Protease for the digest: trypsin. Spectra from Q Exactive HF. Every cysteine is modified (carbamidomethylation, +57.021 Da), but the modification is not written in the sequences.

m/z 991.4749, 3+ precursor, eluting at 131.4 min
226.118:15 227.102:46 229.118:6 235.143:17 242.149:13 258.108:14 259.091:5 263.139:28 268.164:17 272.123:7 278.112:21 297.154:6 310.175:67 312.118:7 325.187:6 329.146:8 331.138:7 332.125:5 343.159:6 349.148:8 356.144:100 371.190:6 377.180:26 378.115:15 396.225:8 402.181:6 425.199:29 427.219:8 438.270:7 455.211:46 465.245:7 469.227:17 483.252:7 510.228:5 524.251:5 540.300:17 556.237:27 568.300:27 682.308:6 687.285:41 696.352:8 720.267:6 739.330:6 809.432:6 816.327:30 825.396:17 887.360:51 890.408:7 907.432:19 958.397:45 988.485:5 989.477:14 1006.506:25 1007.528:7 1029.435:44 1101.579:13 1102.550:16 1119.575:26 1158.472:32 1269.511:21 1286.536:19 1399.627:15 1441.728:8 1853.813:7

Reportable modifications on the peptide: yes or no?
Modifications to report: none.

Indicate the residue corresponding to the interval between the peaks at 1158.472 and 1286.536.
The difference is 128.064, which corresponds to glutamine (Q), residue mass 128.059.

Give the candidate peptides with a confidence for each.
  VYNFSAGPAVLPEEVLQEAAAEMMDYK, probability 0.99

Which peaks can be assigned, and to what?
310.175 -> y2, 425.199 -> y3, 556.237 -> y4, 687.285 -> y5, 816.327 -> y6, 887.360 -> y7, 958.397 -> y8, 1029.435 -> y9, 1158.472 -> y10, 1286.536 -> y11, 1399.627 -> y12, 1853.813 -> y16, 263.139 -> b2, 377.180 -> b3, 524.251 -> b4, 682.308 -> b6, 739.330 -> b7, 907.432 -> b9, 1006.506 -> b10, 1119.575 -> b11, 1269.511 -> y11-NH3, 890.408 -> b9-NH3, 988.485 -> b10-H2O, 989.477 -> b10-NH3, 1101.579 -> b11-H2O, 1102.550 -> b11-NH3, 235.143 -> a2, 226.118 -> internal AGP, 227.102 -> internal PE, 229.118 -> internal EV, 242.149 -> internal LQ, 258.108 -> internal QE, 259.091 -> internal EE, 268.164 -> internal PAV, 272.123 -> internal EAA, 278.112 -> internal YN, 297.154 -> internal AGPA, 325.187 -> internal GPAV, 329.146 -> internal QEA, 331.138 -> internal NFS-H2O, 332.125 -> internal AEM, 343.159 -> internal EAAA, 349.148 -> internal NFS, 356.144 -> internal PEE, 371.190 -> internal LQE, 378.115 -> internal MMD, 455.211 -> internal PEEV, 469.227 -> internal LPEE, 568.300 -> internal PEEVL, 696.352 -> internal PEEVLQ

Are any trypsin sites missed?
No, none.

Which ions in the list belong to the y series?
y2, y3, y4, y5, y6, y7, y8, y9, y10, y11, y12 and y16.